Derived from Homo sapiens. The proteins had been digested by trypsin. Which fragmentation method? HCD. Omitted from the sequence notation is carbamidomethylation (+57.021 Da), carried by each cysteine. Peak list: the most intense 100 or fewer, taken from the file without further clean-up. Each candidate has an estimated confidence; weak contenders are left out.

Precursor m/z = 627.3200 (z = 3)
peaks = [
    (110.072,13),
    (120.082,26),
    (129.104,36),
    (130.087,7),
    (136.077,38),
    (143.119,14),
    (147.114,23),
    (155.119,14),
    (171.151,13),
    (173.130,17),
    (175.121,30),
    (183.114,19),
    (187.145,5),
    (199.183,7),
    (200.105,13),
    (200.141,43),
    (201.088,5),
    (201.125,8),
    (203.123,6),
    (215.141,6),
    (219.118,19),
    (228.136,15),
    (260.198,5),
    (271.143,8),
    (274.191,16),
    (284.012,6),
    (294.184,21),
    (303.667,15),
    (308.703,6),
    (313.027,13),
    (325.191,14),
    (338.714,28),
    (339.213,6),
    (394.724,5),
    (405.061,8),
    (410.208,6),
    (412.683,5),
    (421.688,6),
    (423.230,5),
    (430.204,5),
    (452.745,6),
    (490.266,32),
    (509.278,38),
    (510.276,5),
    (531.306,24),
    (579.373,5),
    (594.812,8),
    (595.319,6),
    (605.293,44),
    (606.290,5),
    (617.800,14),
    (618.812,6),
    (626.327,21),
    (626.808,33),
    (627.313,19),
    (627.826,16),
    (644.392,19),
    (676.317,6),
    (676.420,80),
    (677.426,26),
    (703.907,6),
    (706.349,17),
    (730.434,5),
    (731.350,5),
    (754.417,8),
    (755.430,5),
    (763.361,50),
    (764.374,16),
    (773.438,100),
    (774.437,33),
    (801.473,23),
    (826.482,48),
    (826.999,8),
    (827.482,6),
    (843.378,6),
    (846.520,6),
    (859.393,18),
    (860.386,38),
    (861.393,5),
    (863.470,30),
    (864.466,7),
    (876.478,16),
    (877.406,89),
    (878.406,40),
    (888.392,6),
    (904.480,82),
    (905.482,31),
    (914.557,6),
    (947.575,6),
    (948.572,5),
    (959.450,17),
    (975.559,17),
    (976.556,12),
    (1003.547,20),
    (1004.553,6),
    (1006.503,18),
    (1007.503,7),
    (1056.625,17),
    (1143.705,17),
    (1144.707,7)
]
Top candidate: VRQFIEMVNGTDSEVR, 99%
PTMs: none
Theoretical neutral mass: 1878.9258 Da
Explained intensity: 44%
Bond coverage: 11 of 15
Protein: Ran-binding protein 9 (RANBP9, Q96S59)
Position in protein: 446-461
Organism: Homo sapiens
Peak assignments: [(120.082, "imm F"), (175.121, "y1+"), (271.143, "internal-VNG"), (274.191, "y2+"), (430.204, "y8-H2O++"), (452.745, "b7++"), (490.266, "y4+"), (531.306, "b4+"), (605.293, "y5+"), (644.392, "b5+"), (706.349, "y6+"), (755.430, "b6-H2O+"), (763.361, "y7+"), (773.438, "b6+"), (774.437, "b6+ isotope"), (859.393, "y8-H2O+"), (860.386, "y8-NH3+"), (861.393, "y8-NH3+ isotope"), (876.478, "a7+"), (877.406, "y8+"), (878.406, "y8+ isotope"), (904.480, "b7+"), (905.482, "b7+ isotope"), (959.450, "y9-NH3+"), (975.559, "a8+"), (976.556, "a8+ isotope"), (1003.547, "b8+"), (1004.553, "b8+ isotope")]